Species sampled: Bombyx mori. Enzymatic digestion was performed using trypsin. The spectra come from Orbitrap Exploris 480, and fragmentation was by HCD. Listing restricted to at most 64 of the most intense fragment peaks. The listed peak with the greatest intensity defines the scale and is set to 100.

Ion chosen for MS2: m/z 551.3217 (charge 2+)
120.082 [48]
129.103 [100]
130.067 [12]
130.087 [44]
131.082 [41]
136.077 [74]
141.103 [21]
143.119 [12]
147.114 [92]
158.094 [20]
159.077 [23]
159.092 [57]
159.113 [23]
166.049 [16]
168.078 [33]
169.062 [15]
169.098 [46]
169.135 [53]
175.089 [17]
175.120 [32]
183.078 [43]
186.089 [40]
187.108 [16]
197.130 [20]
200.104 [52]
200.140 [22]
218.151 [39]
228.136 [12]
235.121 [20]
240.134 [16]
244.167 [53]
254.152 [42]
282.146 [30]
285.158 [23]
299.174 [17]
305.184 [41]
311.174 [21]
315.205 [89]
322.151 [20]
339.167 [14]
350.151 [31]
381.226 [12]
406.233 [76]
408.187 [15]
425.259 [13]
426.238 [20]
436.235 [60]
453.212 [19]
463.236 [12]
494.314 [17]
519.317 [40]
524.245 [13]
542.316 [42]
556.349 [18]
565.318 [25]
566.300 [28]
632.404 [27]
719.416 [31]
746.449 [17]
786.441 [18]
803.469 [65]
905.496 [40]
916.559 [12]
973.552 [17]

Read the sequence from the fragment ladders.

For precursor m/z 551.3217 and charge 2+: neutral mass 1100.629 Da.

Series: y; read from: C-terminus; start: water plus a proton (19.018):
y1 147.114: +128.096 = K
y2 218.151: +71.037 = A
y3 305.184: +87.033 = S
y4 406.233: +101.049 = T
y5 519.317: +113.084 = L/I
y6 632.404: +113.087 = L/I
y7 746.449: +114.045 = N
y8 803.469: +57.020 = G
y9 916.559: +113.090 = L/I
MH+ minus the last y ion: 185.08 = perhaps A + N, or G + Q (order unknown)

The b ions, taken from the N-terminus, build up from a proton (1.007):
b2 186.089: +185.082 = perhaps A + N, or G + Q (order unknown)
b3 299.174: +113.085 = L/I

Combined: <gap 185.082>LGNLLTSAK. These steps give only the mass of each gap. L is written for L/I.

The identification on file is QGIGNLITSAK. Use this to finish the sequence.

QG accounts for the 185.082 gap (calc. 185.080).
Total: 1100.619 Da calculated, 1100.629 Da from the precursor.

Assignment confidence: 99%
Peak annotations: 129.103: y1-H2O+; 147.114: y1+; 406.233: y4+; 803.469: y8+; 130.087: y1-NH3+; 542.316: parent-H2O++; 305.184: y3+; 519.317: y5+; 186.089: b2+; 218.151: y2+; 168.078: b2-H2O+; 282.146: b3-NH3+; 566.300: b6-NH3+; 632.404: y6+; 565.318: b6-H2O+; 285.158: internal-IGN; 200.140: y2-H2O+; 158.094: a2+; 453.212: b5-NH3+; 786.441: y8-NH3+; 746.449: y7+; 299.174: b3+; 169.062: b2-NH3+; 339.167: b4-NH3+; 916.559: y9+; 228.136: internal-GIG